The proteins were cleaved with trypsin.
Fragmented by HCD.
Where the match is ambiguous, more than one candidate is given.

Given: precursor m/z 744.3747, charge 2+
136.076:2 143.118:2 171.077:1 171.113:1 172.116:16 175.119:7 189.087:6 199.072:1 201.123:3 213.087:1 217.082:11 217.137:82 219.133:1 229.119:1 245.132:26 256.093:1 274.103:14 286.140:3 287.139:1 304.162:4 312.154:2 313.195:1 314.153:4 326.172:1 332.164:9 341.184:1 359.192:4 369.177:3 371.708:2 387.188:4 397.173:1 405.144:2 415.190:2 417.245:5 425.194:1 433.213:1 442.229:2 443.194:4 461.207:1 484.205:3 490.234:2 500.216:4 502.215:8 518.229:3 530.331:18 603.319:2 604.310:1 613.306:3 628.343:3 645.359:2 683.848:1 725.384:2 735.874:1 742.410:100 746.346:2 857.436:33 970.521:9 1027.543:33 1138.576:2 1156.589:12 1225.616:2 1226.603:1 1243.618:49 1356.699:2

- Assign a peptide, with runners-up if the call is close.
  MISEGLDPDLLER - 99%

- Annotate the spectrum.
  742.410	y6
217.137	a2
1243.618	y11
857.436	y7
1027.543	y9
245.132	b2
530.331	y4
274.103	int. SEG
1156.589	y10
217.082	int. SE
332.164	b3
970.521	y8
175.119	y1
189.087	int. SE-CO
417.245	y3
314.153	b3-H2O
500.216	b5-H2O
387.188	int. ISEG
443.194	b4-H2O
304.162	y2
518.229	b5
201.123	int. IS
286.140	int. GLD
613.306	b6-H2O
645.359	y5
746.346	b7
1138.576	y10-H2O
1225.616	y11-H2O
371.708	y6^2+
725.384	y6-NH3
490.234	a5
143.118	int. GL-CO
1356.699	y12
199.072	int. SE-H2O
326.172	int. LDP
461.207	b4
213.087	int. DP
171.113	int. GL
229.119	int. LD
287.139	y2-NH3
433.213	a4
256.093	int. SEG-H2O

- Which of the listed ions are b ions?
  b2, b3, b4, b5 and b7.

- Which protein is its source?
  WASH complex subunit 3 (WASHC3, Q9Y3C0), residues 156 to 168.

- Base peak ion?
  m/z 742.410 corresponds to y6, i.e. the last 6 residues (PDLLER), charge 1+.